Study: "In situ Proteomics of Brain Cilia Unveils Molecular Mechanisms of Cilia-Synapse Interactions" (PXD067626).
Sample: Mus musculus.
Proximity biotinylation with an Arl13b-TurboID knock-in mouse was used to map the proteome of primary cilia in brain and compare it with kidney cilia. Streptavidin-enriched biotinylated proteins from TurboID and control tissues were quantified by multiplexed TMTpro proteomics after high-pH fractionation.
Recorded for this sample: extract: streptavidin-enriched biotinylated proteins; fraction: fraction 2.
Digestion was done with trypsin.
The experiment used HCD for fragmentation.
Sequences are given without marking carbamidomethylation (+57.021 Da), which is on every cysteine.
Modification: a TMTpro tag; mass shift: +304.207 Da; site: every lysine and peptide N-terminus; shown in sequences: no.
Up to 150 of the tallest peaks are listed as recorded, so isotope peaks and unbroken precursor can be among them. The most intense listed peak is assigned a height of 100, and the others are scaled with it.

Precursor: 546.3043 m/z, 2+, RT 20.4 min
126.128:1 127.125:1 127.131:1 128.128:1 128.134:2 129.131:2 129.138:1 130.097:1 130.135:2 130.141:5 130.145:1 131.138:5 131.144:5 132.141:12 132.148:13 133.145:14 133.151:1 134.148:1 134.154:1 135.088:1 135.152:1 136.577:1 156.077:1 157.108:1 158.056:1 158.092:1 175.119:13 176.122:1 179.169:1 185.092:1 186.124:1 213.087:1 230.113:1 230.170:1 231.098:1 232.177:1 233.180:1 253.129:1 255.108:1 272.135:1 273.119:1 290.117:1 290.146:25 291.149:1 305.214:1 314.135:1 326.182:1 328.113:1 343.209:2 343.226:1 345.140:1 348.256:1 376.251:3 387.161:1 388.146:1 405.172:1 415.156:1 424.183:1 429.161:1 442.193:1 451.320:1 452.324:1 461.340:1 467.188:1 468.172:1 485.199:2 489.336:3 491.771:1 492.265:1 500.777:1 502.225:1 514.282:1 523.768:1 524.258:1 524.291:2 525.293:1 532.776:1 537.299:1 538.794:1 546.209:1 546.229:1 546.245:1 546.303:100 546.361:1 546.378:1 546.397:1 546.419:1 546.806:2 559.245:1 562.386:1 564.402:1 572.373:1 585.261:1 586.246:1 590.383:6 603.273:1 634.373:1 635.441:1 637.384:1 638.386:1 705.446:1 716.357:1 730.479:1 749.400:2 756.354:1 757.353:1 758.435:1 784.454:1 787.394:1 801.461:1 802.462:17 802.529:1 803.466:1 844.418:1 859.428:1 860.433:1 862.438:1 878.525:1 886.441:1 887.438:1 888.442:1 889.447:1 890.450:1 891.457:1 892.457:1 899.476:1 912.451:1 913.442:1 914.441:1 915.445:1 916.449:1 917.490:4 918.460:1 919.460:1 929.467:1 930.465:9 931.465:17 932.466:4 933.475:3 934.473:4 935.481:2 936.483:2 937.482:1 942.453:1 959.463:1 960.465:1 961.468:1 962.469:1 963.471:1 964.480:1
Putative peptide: ALTPDDR - 95%
Modifications: only the fixed ones; Chemical formula: C40[13C]7H79N11[15N]2O16; Monoisotopic mass: 1090.5943 Da; Intensity explained: 77%; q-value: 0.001; From protein: Methionine--tRNA ligase, cytoplasmic (Mars1, Q68FL6); Protein positions: 675-681; Protein's organism: Mus musculus; Precursor neutral mass: 1090.594 Da; Peptide ends: one end was not made by the enzyme; Stretches of unproven order: none
Fragment assignments: reporter (126.128) | reporter (127.125) | reporter (127.131) | reporter (128.128) | reporter (128.134) | reporter (129.131) | reporter (129.138) | reporter (130.135) | reporter (130.141) | reporter (130.145) | reporter (131.138) | reporter (131.144) | reporter (132.141) | reporter (132.148) | reporter (133.145) | reporter (133.151) | reporter (134.148) | reporter (134.154) | reporter (135.152) | y1-H2O (157.108) | y1-NH3 (158.092) | y1 (175.119) | y1 iso1 (176.122) | internal-PD-CO (185.092) | internal-PD (213.087) | y2-H2O (272.135) | y2-NH3 (273.119) | y2 (290.146) | y2 iso1 (291.149) | tag ion (305.214) | internal-TPD (314.135) | internal-PDD (328.113) | a1 (348.256) | b1 (376.251) | y3-H2O (387.161) | y3-NH3 (388.146) | y3 (405.172) | internal-TPDD (429.161) | a2 (461.340) | y4-NH3 (485.199) | b2 (489.336) | y4 (502.225) | parent-H2O 2+ (537.299) | parent 2+ (546.303) | a3 (562.386) | b3-H2O (572.373) | y5-H2O (585.261) | y5-NH3 (586.246) | b3 (590.383) | y5 (603.273) | y6 (716.357) | b5-H2O (784.454) | b5 (802.462) | b5 iso1 (803.466) | b6-H2O (899.476) | b6 (917.490)